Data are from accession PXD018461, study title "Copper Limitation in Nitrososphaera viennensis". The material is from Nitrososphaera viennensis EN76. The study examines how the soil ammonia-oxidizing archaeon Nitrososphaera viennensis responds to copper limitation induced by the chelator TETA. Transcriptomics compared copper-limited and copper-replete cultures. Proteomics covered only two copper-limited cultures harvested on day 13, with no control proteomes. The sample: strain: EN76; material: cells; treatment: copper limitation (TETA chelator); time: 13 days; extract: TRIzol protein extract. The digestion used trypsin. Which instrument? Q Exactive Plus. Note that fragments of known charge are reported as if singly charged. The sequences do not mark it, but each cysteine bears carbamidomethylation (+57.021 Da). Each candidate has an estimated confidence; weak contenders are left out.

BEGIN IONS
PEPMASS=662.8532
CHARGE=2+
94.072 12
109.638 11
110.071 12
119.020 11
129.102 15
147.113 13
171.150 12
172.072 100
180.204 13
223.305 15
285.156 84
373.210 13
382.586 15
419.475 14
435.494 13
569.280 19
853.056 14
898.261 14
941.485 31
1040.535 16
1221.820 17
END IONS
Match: GNLVGVQFHPEK (probable)
Modifications: none
Molecular formula: C60H93N17O17
Calculated mass: 1323.6935 Da
Error: -1.3 ppm
Bonds covered: 5 of 11
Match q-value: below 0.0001
From protein: Imidazole glycerol phosphate synthase subunit HisH (hisH, A0A060HMA7)
Organism: Nitrososphaera viennensis
Precursor neutral mass: 1323.692 Da
Residues whose order the peaks leave open: G1-N2, G5-H9, P10-E11
Annotated peaks: 110.071 immonium H, 129.102 y1-H2O, 147.113 y1, 172.072 b2, 285.156 b3, 373.210 y3, 941.485 y8